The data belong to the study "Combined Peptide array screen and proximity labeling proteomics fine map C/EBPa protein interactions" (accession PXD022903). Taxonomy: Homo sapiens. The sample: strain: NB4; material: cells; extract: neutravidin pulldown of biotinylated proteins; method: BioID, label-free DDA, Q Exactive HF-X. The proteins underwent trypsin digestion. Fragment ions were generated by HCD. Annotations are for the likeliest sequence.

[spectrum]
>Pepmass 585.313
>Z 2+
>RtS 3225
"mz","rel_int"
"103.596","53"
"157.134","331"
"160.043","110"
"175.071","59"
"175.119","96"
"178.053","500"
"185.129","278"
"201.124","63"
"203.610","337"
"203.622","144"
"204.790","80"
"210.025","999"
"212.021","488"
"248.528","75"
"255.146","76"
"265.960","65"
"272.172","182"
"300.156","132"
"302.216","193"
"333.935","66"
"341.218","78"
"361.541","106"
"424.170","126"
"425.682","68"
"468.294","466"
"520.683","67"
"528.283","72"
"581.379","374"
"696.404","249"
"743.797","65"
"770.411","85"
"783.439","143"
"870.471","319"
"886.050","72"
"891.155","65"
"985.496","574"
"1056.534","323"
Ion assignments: 175.12 -> y1 | 272.17 -> y2 | 468.29 -> y4 | 581.38 -> y5 | 696.40 -> y6 | 783.44 -> y7 | 870.47 -> y8 | 985.50 -> y9 | 1056.53 -> y10 | 185.13 -> b2 | 300.16 -> b3 | 255.15 -> y2-NH3 | 157.13 -> a2 | 175.07 -> SS internal
Proposed peptides:
  LADSSDLPVPR (almost certain, 99%)
PTMs: none | Elemental formula: C50H84N14O18 | Monoisotopic mass: 1168.6088 Da | Cleavages seen: 9 of 10 | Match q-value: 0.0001 | Precursor neutral mass: 1168.611 Da | Residues the ladder does not order: P8-V9